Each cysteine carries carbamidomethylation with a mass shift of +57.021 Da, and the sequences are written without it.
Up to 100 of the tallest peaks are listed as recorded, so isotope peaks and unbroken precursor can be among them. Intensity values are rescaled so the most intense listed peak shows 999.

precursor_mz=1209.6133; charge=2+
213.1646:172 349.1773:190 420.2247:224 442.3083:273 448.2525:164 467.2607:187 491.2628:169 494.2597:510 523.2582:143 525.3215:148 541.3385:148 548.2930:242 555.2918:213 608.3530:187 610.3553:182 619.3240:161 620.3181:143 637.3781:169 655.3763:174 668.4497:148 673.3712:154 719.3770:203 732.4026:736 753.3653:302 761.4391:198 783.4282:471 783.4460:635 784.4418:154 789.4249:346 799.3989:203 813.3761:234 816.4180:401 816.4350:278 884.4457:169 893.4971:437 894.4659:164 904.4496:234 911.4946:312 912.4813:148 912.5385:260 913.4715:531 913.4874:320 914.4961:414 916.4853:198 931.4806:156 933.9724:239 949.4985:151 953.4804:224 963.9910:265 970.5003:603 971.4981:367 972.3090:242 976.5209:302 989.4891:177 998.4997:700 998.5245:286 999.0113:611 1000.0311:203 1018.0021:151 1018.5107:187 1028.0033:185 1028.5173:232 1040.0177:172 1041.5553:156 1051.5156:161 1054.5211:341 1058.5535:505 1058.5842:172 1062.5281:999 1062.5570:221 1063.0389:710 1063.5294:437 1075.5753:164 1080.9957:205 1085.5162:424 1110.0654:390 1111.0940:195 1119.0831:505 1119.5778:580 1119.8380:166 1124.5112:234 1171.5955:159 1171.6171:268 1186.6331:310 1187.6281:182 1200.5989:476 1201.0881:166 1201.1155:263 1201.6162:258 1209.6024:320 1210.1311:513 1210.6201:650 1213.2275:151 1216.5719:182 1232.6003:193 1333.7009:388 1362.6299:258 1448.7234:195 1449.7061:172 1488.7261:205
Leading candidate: IGSIVANQQFQFDGPPPQAGAIY (prob. 99%)
PTMs: none
Chemical formula: C111H164N28O33
Theoretical neutral mass: 2417.2016 Da
Intensity explained: 32%
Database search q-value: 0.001
Observed mass: 2417.212 Da
Specificity: one end was not made by the enzyme
Residues the ladder does not order: I1-A6, P17-Q18, A19-Y23
Peak assignments: internal PPPQ 420.2247; internal PPPQA 491.2628; y5 494.2597; b6 541.3385; b7-H2O 637.3781; b7 655.3763; y7 719.3770; b8 783.4282; y8-NH3 799.3989; y8 816.4180; b9-H2O 893.4971; b9-NH3 894.4659; b9 911.4946; y9 913.4715; y10-NH3 953.4804; y10 970.5003; y10 isotope 971.4981; b10-NH3 1041.5553; b10 1058.5535; y11 1085.5162; b11 1186.6331; b11 isotope 1187.6281; parent-H2O 2+ 1200.5989; parent-NH3 2+ 1201.1155; parent-NH3 2+ isotope 1201.6162; parent 2+ 1209.6024; y12 1232.6003; b12 1333.7009; b13 1448.7234; b14-NH3 1488.7261

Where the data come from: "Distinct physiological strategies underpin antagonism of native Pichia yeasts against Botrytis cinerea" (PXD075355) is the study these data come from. The study's record names Pichia kudriavzevii and Pichia kluyveri. Conditions of this sample: material: cells from culture; treatment: mono-culture. The digestion used trypsin. Spectrometer: timsTOF Pro.